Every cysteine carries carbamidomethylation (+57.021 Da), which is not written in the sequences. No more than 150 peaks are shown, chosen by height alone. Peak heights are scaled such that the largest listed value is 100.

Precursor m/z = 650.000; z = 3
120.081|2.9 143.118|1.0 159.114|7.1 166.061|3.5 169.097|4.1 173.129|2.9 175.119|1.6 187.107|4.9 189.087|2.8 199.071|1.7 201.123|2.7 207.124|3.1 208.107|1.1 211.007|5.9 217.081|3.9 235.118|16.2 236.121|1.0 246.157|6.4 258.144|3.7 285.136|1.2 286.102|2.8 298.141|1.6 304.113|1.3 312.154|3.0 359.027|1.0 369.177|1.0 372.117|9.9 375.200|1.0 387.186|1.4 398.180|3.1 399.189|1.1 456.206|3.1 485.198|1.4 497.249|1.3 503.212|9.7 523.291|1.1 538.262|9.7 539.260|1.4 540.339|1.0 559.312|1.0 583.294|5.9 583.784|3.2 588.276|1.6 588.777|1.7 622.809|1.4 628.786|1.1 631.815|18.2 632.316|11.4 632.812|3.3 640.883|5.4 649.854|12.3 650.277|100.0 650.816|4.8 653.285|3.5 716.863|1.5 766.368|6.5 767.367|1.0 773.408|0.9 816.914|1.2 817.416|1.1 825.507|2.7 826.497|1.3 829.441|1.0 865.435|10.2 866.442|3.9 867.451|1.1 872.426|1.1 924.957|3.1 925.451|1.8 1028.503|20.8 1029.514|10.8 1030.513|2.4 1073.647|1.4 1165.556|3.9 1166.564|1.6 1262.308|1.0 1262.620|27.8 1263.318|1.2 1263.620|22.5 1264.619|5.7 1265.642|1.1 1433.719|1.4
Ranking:
#1 VSESLGIPHYVLDYEAR (almost certain, 99%)
Formula: C88H134N22O28 | Taxon: Brucella abortus | Neutral mass: 1946.978 Da
Marked peaks:
175.119 → y1
246.157 → y2
375.200 → y3
538.262 → y4
653.285 → y5
766.368 → y6
865.435 → y7
1028.503 → y8
1165.556 → y9
583.294 → y9++
1262.620 → y10
631.815 → y10++
716.863 → y12++
773.408 → y13++
816.914 → y14++
924.957 → y16++
187.107 → b2
622.809 → y10-H2O++
872.426 → y15-H2O++
169.097 → b2-H2O
298.141 → b3-H2O
159.114 → a2
173.129 → int SL-CO
189.087 → int SE-CO
199.071 → int SE-H2O
201.123 → int SL
207.124 → int PH-CO
217.081 → int SE
235.118 → int PH
258.144 → int SLG
286.102 → int SES-H2O
304.113 → int SES
387.186 → int ESLG
398.180 → int PHY
497.249 → int PHYV
236.121 → int PH iso1
539.260 → y4 iso1
632.316 → y10++ iso1
632.812 → y10++ iso2
767.367 → y6 iso1
817.416 → y14++ iso1
866.442 → y7 iso1
867.451 → y7 iso2
925.451 → y16++ iso1
1029.514 → y8 iso1
1030.513 → y8 iso2
1166.564 → y9 iso1
1263.620 → y10 iso1
1264.619 → y10 iso2

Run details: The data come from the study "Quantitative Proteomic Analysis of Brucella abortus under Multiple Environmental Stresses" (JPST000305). Organism of origin: Brucella abortus. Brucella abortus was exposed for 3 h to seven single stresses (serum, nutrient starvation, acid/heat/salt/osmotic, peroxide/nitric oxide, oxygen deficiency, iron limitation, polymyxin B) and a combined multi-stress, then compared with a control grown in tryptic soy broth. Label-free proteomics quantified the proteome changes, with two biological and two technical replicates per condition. Sample conditions: strain: 104-M; material: cells. Enzyme used for proteolysis: trypsin. Data were collected on Q Exactive.